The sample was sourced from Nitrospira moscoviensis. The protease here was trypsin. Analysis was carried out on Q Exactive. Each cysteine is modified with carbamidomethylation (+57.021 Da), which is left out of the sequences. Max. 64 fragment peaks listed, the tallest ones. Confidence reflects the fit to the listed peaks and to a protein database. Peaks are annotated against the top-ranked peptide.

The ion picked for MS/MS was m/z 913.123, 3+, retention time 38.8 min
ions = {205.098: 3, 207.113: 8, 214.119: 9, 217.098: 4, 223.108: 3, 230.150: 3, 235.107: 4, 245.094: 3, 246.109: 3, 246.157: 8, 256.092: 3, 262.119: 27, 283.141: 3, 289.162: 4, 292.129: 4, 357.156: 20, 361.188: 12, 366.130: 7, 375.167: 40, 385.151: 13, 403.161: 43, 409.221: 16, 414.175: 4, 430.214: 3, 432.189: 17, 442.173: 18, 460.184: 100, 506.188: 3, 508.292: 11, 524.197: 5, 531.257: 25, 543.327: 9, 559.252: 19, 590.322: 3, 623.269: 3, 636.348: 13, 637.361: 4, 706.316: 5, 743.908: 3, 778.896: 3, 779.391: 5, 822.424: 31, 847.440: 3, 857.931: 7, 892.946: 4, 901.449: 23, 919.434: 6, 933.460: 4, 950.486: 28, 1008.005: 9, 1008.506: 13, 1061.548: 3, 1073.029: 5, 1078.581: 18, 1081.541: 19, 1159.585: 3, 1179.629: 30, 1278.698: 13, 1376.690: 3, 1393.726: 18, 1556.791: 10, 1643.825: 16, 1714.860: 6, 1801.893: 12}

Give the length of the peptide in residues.
24 residues in total.

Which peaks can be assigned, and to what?
246.157: y2 | 409.221: y3 | 508.292: y4 | 636.348: y5 | 822.424: y6 | 950.486: y7 | 1078.581: y8 | 1179.629: y9 | 590.322: y9²⁺ | 1278.698: y10 | 1393.726: y11 | 1556.791: y12 | 778.896: y12²⁺ | 1643.825: y13 | 1714.860: y14 | 857.931: y14²⁺ | 1801.893: y15 | 901.449: y15²⁺ | 1008.005: y17²⁺ | 1081.541: y18²⁺ | 1159.585: y20²⁺ | 933.460: y7-NH3 | 1061.548: y8-NH3 | 1376.690: y11-NH3 | 1073.029: y18-NH3²⁺ | 256.092: b3-NH3 | 403.161: b4-NH3 | 460.184: b5-NH3 | 559.252: b6-NH3 | 706.316: b7-NH3 | 919.434: b9-NH3 | 205.098: internal FG | 207.113: internal SF-CO | 214.119: internal NV | 217.098: internal SF-H2O | 230.150: internal TK | 235.107: internal SF | 246.109: internal SAS | 262.119: internal FN | 292.129: internal GSF | 361.188: internal VFN | 366.130: internal SYD | 779.391: y12²⁺ 13C | 1008.506: y17²⁺ 13C

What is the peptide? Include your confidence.
* QGSFGVFNVSASYDVTKQWQVYAR, very high, 99%

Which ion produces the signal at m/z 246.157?
That's y2 at m/z 246.157, in other words the last 2 residues (AR), charge 1+.